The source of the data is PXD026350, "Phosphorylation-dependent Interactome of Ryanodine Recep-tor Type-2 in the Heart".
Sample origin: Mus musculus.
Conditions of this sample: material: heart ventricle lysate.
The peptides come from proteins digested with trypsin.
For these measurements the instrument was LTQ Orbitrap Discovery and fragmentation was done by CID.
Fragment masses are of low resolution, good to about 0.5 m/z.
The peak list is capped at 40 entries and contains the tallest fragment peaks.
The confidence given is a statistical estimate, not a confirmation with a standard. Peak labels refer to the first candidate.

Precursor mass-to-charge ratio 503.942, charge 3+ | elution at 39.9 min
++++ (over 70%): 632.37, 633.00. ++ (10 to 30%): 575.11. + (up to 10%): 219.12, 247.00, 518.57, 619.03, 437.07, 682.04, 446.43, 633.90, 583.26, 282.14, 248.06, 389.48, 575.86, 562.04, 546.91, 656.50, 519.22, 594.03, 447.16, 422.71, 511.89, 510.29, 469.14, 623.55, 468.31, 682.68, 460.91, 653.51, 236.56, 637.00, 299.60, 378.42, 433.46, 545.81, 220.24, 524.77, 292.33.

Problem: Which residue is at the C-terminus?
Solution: Arginine, symbol R.

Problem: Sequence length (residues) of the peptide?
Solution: 13 residues long.

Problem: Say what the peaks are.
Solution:
437.07	y8(2+)
518.57	y9(2+)
575.11	y10(2+)
632.37	y11(2+)
682.04	y12(2+)
247.00	b2
219.12	a2

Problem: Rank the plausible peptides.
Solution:
1. FVDLYGAQKVVDR (almost certain)

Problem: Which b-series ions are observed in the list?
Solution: b2.

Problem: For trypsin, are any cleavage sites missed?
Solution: The missed-cleavage count is 1, with no cut after K9.

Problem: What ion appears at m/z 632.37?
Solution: m/z 632.37 corresponds to y11(2+), i.e. the last 11 residues (DLYGAQKVVDR), charge 2+.